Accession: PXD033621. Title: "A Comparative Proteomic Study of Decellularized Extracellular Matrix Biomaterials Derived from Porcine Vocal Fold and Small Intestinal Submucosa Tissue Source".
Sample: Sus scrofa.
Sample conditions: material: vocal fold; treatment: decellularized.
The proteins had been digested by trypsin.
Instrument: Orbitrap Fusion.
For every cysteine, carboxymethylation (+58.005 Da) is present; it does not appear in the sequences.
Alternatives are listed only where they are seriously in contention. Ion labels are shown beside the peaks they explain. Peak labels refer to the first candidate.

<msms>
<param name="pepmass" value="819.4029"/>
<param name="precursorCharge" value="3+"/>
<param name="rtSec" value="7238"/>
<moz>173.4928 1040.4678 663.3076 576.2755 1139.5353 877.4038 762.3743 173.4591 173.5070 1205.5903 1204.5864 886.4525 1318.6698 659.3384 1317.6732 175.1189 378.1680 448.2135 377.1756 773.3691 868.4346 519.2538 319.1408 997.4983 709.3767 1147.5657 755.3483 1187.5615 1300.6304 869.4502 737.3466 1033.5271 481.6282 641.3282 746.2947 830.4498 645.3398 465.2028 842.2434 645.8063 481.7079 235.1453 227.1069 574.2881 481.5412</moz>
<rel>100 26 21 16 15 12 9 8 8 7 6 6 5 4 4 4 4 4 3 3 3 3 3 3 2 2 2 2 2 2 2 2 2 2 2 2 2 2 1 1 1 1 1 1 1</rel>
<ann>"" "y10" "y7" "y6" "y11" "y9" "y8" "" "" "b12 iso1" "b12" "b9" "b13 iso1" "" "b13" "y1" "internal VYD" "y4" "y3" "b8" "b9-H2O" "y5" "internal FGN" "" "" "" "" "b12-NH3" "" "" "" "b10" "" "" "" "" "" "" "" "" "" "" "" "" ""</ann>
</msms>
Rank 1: VASTEN(+0.98)GIIFGNIVYDVSGAASDR
Confidence in the match: fairly confident
PTMs: deamidation on N6; Elemental formula: C106H166N28O39; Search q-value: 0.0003; Taxon: Sus scrofa; Neutral mass: 2455.187 Da